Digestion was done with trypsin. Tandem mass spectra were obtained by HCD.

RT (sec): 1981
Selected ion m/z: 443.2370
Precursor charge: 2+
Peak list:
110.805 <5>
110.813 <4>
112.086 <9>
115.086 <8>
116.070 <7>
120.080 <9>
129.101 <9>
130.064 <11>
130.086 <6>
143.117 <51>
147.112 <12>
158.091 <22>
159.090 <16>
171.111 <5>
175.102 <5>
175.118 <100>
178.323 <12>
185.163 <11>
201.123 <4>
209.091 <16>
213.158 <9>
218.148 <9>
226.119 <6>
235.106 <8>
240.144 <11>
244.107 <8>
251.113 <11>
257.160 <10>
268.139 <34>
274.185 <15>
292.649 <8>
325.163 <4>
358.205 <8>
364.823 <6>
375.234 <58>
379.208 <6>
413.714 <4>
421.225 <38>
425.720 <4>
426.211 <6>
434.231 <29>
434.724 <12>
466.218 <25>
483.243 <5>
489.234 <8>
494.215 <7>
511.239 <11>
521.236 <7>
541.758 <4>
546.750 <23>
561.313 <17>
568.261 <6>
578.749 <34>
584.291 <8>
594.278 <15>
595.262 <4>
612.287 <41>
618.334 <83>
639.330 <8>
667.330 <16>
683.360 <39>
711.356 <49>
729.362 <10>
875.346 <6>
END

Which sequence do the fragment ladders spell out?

The neutral mass calculated from the precursor m/z 443.2370 and charge 2+ is 884.459 Da.

y ions in order from the C-terminus, measured from water plus a proton (19.018):
y1 175.118: +156.100 = R
y2 274.185: +99.067 = V
y3 375.234: +101.049 = T
y4 561.313: +186.079 = W
y5 618.334: +57.021 = G
From the final y ion to the whole peptide (MH+): 267.13 = an unread stretch

Starting from a proton (1.007), the b series reads from the N-terminus:
b ion 268.139: +267.132 = an unread stretch
b ion 325.163: +57.024 = G
b ion 511.239: +186.076 = W
b ion 612.287: +101.048 = T
b ion 711.356: +99.069 = V
MH+ less water exceeds the last b ion by 156.10, corresponding to R

Partial sequence: [267.132 Da]GWTVR.

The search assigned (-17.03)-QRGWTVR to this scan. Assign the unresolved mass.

267.132: (-17.03)-QR, 267.133 by calculation
The peptide's calculated mass is 884.462 Da.

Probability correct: 0.99
Assignments:
m/z 112.086: immonium R-NH3
m/z 158.091: y1-NH3
m/z 159.090: immonium W
m/z 175.118: y1
m/z 201.123: TV internal
m/z 240.144: a2
m/z 244.107: GW internal
m/z 251.113: b2-NH3
m/z 257.160: y2-NH3
m/z 268.139: b2
m/z 274.185: y2
m/z 325.163: b3
m/z 358.205: y3-NH3
m/z 375.234: y3
m/z 379.208: y6-NH3^2
m/z 434.231: precursor-H2O^2
m/z 434.724: precursor-NH3^2
m/z 483.243: a4
m/z 494.215: b4-NH3
m/z 511.239: b4
m/z 561.313: y4
m/z 584.291: a5
m/z 594.278: b5-H2O
m/z 595.262: b5-NH3
m/z 612.287: b5
m/z 618.334: y5
m/z 683.360: a6
m/z 711.356: b6